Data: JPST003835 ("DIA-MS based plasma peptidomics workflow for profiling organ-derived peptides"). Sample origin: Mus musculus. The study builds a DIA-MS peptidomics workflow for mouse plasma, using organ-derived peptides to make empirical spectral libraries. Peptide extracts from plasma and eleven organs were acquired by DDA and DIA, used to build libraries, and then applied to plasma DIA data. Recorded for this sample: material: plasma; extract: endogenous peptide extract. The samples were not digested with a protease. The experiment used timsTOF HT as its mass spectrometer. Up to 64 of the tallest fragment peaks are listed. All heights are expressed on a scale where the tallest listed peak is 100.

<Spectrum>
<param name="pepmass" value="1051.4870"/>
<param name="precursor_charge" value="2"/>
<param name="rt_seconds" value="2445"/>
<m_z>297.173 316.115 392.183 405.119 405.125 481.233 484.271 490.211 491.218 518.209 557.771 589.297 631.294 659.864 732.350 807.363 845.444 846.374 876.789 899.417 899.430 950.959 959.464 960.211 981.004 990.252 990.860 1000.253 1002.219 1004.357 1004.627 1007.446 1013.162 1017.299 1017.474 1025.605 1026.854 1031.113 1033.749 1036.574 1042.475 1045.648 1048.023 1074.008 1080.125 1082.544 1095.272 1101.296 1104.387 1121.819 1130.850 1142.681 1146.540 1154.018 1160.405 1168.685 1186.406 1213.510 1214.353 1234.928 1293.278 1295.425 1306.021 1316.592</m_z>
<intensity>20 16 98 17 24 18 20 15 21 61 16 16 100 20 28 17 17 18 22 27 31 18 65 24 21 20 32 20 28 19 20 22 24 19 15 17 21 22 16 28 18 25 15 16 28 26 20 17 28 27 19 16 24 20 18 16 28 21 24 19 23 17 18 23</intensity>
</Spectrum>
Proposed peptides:
1) SDSDILTNIEDPSSHVPEF	very likely, 90%
PTMs: none; Chemical formula: C90H136N22O36; Calculated monoisotopic mass: 2100.9488 Da; Precursor error: +5.1 ppm; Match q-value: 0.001; Order not shown by the fragments: S1-D4, E10-D11, P12-V16, P17-F19
Interpreted peaks: 392.183 (y3); 899.430 (y8); 405.125 (b4); 518.209 (b5); 631.294 (b6); 732.350 (b7); 846.374 (b8); 959.464 (b9); 490.211 (a5); 1042.475 (prec-H2O(2+))